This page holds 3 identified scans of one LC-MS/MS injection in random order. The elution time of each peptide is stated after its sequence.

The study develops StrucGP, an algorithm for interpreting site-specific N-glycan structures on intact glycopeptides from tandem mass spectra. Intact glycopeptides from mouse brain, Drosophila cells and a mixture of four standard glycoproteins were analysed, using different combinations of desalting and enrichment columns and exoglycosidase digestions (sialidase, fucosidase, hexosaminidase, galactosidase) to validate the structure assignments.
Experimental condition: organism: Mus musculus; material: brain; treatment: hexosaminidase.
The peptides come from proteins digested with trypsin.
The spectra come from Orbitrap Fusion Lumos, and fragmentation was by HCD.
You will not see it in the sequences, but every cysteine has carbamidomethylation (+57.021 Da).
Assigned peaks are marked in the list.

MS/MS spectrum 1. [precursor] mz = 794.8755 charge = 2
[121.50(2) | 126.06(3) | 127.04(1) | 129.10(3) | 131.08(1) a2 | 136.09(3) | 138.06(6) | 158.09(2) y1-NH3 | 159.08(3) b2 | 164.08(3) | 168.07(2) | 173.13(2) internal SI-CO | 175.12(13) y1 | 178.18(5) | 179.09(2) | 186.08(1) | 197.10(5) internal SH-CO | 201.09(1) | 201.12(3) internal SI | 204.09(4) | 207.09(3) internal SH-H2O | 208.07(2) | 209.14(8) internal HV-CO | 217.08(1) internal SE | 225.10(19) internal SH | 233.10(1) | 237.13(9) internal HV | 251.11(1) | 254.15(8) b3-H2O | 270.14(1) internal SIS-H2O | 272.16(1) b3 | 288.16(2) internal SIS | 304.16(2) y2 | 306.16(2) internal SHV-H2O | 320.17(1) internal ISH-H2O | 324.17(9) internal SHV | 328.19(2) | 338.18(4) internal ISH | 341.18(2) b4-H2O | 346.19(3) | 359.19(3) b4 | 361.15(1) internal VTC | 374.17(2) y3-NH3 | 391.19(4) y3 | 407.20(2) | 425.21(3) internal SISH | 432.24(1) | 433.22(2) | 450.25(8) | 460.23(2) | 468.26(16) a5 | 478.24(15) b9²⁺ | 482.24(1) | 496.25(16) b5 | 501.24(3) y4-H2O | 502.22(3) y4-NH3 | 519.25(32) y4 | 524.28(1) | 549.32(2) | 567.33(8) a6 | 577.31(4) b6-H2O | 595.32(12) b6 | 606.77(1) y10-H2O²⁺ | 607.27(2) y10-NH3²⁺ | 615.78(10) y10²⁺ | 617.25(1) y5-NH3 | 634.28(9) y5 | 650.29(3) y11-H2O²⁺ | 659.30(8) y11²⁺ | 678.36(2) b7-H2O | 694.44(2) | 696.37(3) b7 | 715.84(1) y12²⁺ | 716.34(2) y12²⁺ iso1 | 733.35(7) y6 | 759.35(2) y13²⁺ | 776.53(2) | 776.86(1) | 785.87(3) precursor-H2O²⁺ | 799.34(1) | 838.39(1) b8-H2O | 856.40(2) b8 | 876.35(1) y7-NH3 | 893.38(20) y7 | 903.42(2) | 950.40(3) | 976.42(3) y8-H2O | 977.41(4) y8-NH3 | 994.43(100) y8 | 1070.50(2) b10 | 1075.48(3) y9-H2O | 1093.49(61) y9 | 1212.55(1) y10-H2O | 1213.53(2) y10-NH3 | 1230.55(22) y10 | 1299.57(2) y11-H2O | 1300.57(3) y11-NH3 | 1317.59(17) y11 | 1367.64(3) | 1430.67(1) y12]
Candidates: {"ASISHVTCVDQSER": "99%"}
RT: 32.8 min

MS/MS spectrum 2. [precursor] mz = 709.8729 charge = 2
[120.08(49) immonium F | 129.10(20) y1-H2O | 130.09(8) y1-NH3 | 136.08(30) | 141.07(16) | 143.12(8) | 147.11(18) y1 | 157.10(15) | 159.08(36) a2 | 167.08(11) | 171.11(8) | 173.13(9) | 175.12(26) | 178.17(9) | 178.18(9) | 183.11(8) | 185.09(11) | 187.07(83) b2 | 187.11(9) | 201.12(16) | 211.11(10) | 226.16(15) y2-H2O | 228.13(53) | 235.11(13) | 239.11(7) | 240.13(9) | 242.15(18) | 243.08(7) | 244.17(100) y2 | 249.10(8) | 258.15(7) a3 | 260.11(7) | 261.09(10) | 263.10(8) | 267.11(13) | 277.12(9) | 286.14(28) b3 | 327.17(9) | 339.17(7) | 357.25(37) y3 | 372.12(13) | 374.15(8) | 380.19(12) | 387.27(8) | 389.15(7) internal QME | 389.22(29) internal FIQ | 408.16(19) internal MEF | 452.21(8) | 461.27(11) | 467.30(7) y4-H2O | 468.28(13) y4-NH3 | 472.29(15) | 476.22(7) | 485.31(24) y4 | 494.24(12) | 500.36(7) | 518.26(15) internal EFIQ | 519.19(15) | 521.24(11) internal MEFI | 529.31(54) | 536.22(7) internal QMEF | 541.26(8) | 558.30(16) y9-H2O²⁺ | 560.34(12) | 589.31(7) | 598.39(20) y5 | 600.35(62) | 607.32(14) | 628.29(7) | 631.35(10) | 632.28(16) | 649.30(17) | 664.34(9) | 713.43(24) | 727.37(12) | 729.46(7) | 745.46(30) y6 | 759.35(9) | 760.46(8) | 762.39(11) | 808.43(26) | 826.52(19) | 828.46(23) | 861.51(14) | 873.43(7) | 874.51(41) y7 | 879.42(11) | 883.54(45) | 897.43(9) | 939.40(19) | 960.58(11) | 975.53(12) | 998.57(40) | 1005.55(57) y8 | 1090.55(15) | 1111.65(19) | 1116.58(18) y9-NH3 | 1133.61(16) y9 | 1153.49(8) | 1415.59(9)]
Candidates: {"GEVQMEFIQLPK": "99%"}
Further peaks fit a co-eluting peptide: EHINLGCDVDFDIAGPSIR/3 at m/z 710.01, with 175.12 = y1 | 267.11 = b2 | 380.19 = b3 | 472.29 = y4 | 494.24 = b4 | 529.31 = y5 | 600.35 = y6 | 607.32 = b5 | 664.34 = b6 | 713.43 = y7 | 828.46 = y8 | 939.40 = b8 | 975.53 = y9 | 1090.55 = y10 | 1153.49 = b10 | 1415.59 = b12
RT: 75.2 min

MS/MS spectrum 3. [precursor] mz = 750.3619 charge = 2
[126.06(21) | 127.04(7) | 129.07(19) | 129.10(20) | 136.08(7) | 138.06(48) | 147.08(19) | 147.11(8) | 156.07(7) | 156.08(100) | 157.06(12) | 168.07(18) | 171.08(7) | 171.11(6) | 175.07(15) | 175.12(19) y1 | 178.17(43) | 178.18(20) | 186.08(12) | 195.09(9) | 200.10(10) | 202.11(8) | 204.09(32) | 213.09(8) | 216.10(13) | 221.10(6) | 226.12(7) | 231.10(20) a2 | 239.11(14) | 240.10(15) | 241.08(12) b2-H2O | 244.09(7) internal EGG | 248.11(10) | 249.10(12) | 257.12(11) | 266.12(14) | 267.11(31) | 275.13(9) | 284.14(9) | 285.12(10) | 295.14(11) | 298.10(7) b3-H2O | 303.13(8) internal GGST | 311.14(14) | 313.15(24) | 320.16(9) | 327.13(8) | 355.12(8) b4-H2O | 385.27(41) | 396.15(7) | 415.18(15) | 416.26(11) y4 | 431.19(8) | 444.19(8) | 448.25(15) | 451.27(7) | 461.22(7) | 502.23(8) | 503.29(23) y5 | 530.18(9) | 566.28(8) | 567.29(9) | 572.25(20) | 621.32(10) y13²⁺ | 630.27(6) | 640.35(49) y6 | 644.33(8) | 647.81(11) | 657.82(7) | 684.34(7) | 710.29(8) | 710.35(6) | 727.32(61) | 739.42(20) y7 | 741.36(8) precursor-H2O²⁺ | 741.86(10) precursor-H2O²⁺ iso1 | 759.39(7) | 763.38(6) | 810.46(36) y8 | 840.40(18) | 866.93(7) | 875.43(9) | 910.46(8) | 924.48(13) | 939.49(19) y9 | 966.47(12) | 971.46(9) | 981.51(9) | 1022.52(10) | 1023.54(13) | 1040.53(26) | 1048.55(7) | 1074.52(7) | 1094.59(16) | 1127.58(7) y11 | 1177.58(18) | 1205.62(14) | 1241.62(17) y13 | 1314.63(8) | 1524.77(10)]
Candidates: {"EEGGSTEAVHSGLAR": "99%"}
RT: 30.3 min